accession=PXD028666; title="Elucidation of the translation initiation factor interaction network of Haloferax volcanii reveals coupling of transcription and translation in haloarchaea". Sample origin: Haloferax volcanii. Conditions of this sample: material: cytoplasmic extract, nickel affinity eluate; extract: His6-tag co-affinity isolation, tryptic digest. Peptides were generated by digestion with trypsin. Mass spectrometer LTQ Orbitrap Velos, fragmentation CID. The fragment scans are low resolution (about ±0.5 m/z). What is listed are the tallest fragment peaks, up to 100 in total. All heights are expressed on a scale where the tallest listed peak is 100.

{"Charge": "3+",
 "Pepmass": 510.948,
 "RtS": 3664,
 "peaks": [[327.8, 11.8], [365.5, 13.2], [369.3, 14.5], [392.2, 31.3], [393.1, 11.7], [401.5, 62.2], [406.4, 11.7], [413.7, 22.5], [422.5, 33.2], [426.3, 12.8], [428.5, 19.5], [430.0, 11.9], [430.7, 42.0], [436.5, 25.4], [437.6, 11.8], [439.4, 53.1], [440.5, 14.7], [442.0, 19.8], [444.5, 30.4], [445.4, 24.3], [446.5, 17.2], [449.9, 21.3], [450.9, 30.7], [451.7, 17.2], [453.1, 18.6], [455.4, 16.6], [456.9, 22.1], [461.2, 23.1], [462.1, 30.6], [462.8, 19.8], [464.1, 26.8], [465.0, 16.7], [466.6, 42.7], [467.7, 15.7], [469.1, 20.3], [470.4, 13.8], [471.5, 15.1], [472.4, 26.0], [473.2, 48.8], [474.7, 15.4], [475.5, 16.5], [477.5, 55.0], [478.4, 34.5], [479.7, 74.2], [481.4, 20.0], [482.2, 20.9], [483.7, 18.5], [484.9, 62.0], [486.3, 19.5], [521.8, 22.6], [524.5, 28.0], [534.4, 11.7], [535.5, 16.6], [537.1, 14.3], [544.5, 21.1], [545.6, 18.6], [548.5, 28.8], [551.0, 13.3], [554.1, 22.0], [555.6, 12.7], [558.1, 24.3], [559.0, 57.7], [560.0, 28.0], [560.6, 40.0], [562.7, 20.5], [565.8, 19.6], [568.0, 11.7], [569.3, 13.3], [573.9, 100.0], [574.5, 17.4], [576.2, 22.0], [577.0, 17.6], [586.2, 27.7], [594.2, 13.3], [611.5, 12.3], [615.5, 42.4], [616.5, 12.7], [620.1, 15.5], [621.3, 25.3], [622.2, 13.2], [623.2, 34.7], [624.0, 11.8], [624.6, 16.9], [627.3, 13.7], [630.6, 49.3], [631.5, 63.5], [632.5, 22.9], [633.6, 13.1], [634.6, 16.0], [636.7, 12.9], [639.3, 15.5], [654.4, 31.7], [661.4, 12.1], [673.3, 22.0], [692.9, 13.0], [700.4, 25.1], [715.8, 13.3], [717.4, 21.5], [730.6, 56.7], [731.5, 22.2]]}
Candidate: ERGTPIM[+15.9949]VAAQTLK
Match probability: 99%
Elemental formula: C65H115N19O21S | Calculated mass: 1529.8236 Da | Intensity explained: 17% | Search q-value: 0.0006 | Source protein: Ribose 1,5-bisphosphate isomerase (HVO_0966, D4GV73) | Location: 222-235 | Residues the ladder does not order: E1-T4, P5-I6, A10-K14
Peaks accounted for: 560.6 = y5 | 631.5 = y6 | 730.6 = y7 | 439.4 = y8(2+) | 444.5 = b4 | 654.4 = b6 | 401.5 = b7(2+) | 450.9 = b8(2+) | 632.5 = y6+i | 731.5 = y7+i